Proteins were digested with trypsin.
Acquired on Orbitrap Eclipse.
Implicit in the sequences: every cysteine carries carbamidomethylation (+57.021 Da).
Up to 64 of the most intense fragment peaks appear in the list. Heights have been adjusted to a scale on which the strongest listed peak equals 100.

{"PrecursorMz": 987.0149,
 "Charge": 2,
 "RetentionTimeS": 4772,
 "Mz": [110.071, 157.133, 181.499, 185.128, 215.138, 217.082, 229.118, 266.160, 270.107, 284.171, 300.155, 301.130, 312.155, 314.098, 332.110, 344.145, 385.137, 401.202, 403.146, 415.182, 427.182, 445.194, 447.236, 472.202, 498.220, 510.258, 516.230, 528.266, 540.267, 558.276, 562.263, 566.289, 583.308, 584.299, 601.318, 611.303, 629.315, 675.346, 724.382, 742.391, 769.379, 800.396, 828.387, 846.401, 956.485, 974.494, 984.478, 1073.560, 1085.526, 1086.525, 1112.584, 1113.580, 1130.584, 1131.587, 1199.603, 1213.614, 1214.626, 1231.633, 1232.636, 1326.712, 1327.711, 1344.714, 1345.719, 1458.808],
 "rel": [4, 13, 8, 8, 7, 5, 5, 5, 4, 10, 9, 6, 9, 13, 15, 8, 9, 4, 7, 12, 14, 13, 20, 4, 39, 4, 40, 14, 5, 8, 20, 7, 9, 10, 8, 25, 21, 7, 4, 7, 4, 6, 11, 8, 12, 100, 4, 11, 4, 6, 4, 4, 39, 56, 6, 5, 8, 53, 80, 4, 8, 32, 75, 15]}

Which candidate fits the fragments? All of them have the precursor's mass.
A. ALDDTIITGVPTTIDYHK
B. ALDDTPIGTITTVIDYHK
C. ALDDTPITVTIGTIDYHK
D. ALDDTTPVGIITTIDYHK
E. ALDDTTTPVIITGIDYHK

A (ALDDTIITGVPTTIDYHK).

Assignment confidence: 0.99
Matched peaks:
H immonium 110.071
a2 157.133
b2 185.128
internal TI 215.138
internal DT 217.082
internal LD 229.118
y2-H2O 266.160
y2 284.171
b3 300.155
internal YH 301.130
internal DDT-H2O 314.098
internal DDT 332.110
internal LDD 344.145
b4 415.182
internal LDDT 445.194
y3 447.236
b5-H2O 498.220
b5 516.230
internal PTTID 528.266
y4 562.263
a6 601.318
b6-H2O 611.303
b6 629.315
y5 675.346
b7-H2O 724.382
b7 742.391
y8-H2O 956.485
y8 974.494
y9 1073.560
y10-H2O 1112.584
y10-H2O M+1 1113.580
y10 1130.584
y11-H2O 1213.614
y11 1231.633
y11 M+1 1232.636
y12-H2O 1326.712
y12 1344.714